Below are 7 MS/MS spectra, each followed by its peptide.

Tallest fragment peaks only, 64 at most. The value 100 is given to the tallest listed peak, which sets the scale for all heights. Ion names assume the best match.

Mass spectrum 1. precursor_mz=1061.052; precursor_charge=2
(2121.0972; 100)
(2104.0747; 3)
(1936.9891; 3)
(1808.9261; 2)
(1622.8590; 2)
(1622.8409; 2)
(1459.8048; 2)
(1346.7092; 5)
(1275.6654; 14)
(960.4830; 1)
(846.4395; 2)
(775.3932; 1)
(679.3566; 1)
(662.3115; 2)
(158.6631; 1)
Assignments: y5 (679.3566); y10 (1275.6654); y11 (1346.7092); y12 (1459.8048); y13 (1622.8590); y15 (1808.9261); y16 (1936.9891); b6 (662.3115); b7 (775.3932); b8 (846.4395); y16-NH3^2 (960.4830); prec (2121.0972)
Assignment: LAQGEYIAPEKIENIYNR 0.90
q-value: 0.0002
Measured neutral mass: 2120.089 Da
Order taken from the database: L1-A2, G4-E5, P9-E13, N14-R18

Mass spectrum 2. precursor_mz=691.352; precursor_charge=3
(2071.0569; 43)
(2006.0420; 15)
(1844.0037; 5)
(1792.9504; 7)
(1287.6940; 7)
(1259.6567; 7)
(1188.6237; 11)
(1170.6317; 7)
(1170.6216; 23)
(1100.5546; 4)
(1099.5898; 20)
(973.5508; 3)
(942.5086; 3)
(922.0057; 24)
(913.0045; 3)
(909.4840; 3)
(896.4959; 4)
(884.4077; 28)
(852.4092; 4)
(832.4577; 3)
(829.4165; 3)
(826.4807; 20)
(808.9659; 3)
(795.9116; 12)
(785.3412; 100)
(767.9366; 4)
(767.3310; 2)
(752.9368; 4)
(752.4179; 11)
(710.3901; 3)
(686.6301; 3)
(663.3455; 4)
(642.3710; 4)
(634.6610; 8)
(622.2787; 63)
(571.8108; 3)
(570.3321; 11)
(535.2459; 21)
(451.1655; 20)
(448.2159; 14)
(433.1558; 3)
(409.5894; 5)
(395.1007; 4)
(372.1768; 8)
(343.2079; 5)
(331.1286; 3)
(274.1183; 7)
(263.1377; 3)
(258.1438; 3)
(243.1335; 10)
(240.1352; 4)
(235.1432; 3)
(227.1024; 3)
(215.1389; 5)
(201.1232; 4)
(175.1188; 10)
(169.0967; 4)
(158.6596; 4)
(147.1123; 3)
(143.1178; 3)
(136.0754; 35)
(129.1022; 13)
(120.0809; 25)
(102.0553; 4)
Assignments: y1 (175.1188); y4 (448.2159); y5 (535.2459); y6 (622.2787); y7 (785.3412); y8 (884.4077); b7 (826.4807); b8 (973.5508); y7-H2O (767.3310); b10-H2O (1099.5898); b11-H2O (1170.6317); internal-SL (201.1232); internal-VY-CO (235.1432); internal-SAV-H2O (240.1352); internal-SAV (258.1438); internal-VY (263.1377); imm(E) (102.0553); imm(F) (120.0809); imm(Y) (136.0754)
Assignment: YLLHSLVFGSAVYSSGSER 0.90
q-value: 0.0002
Measured neutral mass: 2071.034 Da
Order taken from the database: Y1-V7, G9-A11, G16-E18

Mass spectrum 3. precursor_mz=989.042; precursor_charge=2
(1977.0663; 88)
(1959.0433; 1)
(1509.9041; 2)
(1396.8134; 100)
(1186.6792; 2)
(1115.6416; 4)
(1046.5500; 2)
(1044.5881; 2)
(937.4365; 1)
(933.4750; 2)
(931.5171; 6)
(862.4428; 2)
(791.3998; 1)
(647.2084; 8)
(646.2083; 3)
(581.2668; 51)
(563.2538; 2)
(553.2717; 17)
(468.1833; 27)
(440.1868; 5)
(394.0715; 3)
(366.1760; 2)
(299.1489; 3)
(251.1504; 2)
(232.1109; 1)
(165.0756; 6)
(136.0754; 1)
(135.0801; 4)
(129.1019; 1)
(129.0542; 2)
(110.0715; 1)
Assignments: y9 (931.5171); y10 (1044.5881); y11 (1115.6416); y12 (1186.6792); y14 (1396.8134); y15 (1509.9041); b4 (468.1833); b5 (581.2668); b7 (791.3998); b8 (862.4428); b9 (933.4750); b10 (1046.5500); b5-H2O (563.2538); a4 (440.1868); a5 (553.2717); prec (1977.0663); internal-HI (251.1504); internal-DHI (366.1760); imm(H) (110.0715)
Assignment: SQDHIPLAALPLLATSSSR 0.90
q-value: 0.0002
Measured neutral mass: 1976.069 Da
Order taken from the database: S1-H4, P6-L7, P11-R19

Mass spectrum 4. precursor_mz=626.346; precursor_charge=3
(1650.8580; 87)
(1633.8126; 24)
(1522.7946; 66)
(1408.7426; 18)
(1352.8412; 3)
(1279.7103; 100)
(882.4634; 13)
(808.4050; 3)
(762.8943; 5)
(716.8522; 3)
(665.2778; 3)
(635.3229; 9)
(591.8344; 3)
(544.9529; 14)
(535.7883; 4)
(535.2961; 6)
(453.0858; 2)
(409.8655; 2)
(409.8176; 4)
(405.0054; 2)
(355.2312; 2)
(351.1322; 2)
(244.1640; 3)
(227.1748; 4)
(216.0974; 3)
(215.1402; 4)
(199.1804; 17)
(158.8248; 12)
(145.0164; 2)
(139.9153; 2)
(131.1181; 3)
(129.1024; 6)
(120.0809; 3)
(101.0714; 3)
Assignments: y9^2 (535.2961); y10^2 (591.8344); y11 (1279.7103); y12 (1408.7426); y13 (1522.7946); y14 (1650.8580); y15^2 (882.4634); b2 (227.1748); b3 (355.2312); y14-NH3 (1633.8126); a2 (199.1804); imm(Q) (101.0714)
Assignment: ILQNEPLPERLEVNGR 0.90
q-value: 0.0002
Measured neutral mass: 1876.016 Da
Order taken from the database: P8-R16

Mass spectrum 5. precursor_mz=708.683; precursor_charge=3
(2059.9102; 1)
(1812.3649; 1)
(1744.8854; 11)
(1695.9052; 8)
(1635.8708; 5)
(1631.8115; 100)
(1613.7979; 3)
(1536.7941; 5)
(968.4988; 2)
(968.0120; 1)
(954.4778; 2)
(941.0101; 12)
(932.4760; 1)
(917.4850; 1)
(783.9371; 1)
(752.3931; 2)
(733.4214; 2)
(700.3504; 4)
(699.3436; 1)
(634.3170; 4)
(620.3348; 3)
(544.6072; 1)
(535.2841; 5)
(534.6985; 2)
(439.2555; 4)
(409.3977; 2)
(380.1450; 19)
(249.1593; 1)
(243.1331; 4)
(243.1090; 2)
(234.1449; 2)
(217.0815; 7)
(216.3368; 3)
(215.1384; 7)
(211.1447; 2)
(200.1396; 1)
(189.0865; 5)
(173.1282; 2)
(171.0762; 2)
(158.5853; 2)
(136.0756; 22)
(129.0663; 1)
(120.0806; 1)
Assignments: y2 (234.1449); y15 (1631.8115); y16 (1744.8854); y17^2 (954.4778); b2 (217.0815); b3 (380.1450); y15-H2O (1613.7979); a2 (189.0865); internal-IP (211.1447); internal-PLLD (439.2555); imm(Y) (136.0756)
Assignment: TDYIPLLDVDEKTGNSESK 0.90
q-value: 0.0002
Measured neutral mass: 2123.027 Da
Order taken from the database: T1-D2, P5-E17, S18-K19

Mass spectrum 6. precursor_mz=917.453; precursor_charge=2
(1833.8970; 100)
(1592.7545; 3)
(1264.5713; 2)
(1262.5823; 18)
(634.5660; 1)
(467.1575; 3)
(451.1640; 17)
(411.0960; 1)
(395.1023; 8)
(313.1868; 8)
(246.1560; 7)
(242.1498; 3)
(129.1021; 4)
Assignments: y2 (246.1560); y10 (1262.5823); y13 (1592.7545); b2 (242.1498); b3 (313.1868); prec (1833.8970)
Assignment: IQAMKPMTKEEWDAR 0.90
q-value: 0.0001
Measured neutral mass: 1832.891 Da
Order taken from the database: I1-Q2, M4-K5, P6-D13, A14-R15

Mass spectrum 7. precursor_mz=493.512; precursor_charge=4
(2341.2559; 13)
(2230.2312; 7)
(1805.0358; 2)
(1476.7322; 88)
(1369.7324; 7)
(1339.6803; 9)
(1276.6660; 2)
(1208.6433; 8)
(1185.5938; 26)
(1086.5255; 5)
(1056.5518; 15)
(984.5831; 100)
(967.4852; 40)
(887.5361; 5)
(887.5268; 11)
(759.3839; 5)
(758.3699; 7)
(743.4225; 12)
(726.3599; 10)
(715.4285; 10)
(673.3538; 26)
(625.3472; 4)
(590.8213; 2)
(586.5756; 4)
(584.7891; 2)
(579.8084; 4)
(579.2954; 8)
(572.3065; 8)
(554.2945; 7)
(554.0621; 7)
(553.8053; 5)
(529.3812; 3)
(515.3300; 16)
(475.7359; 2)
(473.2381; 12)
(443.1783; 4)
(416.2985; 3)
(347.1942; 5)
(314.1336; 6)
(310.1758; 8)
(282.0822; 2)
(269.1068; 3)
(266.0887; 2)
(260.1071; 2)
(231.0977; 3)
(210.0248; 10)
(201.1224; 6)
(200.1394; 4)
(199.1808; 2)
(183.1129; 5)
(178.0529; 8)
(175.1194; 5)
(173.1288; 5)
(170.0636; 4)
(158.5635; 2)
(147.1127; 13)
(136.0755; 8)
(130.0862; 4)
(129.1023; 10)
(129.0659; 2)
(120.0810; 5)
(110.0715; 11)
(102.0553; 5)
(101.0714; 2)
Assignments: y1 (147.1127); y2 (310.1758); y3 (473.2381); y4 (572.3065); y5 (673.3538); b2^2 (129.1023); b6 (743.4225); b9 (1056.5518); b10 (1185.5938); y1-NH3 (130.0862); y4-H2O (554.2945); b10-NH3^2 (584.7891); a6 (715.4285); internal-PTD (314.1336); internal-PTDE (443.1783); imm(E) (102.0553); imm(Y) (136.0755)
Assignment: KKC(+57.02)NLVPTDEITVYYK 0.99
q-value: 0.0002
Measured neutral mass: 1970.019 Da
Order taken from the database: C3-V6, P7-D9

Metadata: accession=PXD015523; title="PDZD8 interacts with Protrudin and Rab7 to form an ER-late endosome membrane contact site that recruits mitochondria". The origin of the sample is Homo sapiens. The study identifies interaction partners of the ER protein PDZD8 and of Protrudin (ZFYVE27) to characterise an ER–late endosome membrane contact site. Endogenous proteins were immunoprecipitated from crosslinked HCT116 cells with anti-PDZD8 or anti-Protrudin antibodies, or without antibody as control, in three biological replicates each, and analysed by label-free mass spectrometry. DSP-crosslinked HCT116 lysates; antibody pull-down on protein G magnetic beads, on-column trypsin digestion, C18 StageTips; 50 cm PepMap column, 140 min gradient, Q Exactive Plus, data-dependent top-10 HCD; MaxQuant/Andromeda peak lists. The protease here was trypsin. The peptides were measured on Q Exactive Plus. The peak lists were processed by MaxQuant, which moves fragments of known charge to their 1+ m/z.